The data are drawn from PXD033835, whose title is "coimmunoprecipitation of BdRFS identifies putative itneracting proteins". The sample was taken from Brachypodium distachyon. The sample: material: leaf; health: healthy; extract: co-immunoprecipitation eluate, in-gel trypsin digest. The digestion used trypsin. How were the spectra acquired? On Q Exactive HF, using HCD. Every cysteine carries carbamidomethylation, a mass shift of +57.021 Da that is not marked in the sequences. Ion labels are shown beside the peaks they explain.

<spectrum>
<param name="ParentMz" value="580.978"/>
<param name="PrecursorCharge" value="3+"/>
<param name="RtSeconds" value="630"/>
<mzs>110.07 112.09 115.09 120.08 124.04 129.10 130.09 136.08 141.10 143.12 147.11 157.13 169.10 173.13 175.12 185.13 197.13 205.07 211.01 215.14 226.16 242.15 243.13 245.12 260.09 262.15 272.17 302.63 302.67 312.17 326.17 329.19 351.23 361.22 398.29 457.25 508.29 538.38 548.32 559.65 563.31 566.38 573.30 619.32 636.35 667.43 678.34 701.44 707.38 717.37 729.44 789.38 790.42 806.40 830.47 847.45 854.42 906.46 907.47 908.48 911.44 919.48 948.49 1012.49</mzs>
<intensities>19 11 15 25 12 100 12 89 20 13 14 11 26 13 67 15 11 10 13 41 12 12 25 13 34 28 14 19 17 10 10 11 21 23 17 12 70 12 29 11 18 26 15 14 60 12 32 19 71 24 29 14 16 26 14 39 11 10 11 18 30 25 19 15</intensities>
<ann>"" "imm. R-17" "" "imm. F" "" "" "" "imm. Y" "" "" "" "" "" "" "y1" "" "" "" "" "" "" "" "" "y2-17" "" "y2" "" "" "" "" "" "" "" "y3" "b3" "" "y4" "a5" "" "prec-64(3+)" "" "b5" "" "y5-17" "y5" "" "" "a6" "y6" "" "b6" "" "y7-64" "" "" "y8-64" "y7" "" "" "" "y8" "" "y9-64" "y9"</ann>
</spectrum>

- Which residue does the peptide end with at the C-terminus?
  Arginine, i.e. R.

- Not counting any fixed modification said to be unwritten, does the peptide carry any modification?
  Yes. Modification list: oxidation on M9.

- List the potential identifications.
  RKLPAYTGM[+15.9949]AQFVSR (prob. 0.99)

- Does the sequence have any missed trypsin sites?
  2 missed: after R1 and K2.